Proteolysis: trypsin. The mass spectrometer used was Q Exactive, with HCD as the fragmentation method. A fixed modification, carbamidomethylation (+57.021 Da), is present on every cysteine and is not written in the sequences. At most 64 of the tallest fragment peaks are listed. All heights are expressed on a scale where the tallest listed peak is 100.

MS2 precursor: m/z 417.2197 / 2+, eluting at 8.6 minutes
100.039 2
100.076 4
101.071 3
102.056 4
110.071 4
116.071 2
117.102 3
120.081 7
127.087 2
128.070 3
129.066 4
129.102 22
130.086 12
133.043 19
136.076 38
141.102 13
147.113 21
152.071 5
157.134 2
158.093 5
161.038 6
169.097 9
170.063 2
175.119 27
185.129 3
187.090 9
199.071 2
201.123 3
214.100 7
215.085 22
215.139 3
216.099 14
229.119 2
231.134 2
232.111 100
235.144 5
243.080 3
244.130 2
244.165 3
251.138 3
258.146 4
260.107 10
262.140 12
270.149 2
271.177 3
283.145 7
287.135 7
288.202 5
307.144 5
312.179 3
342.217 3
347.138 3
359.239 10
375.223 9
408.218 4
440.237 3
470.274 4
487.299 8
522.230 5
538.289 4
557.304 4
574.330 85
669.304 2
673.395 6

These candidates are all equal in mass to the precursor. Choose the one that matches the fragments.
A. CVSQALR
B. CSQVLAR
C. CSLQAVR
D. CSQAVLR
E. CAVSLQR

Option A. b and y ions matched to peaks: 8 for A, 3 for B, 2 for C, 3 for D and 2 for E.

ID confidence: secure
Matched peaks:
y1 +R: 175.119
y2 +L: 288.202
y3 +A: 359.239
y4 +Q: 487.299
y5 +S: 574.330
y6 +V: 673.395
b2 +CV: 260.107
b3 +S: 347.138
y1-17: 158.093
y2-17: 271.177
y3-17: 342.217
y4-17: 470.274
y5-17: 557.304
a1: 133.043
a2: 232.111
precursor-18^2: 408.218
internal AL-28: 157.134
internal AL: 185.129
internal SQ: 216.099
internal SQA: 287.135
imm(Q): 101.071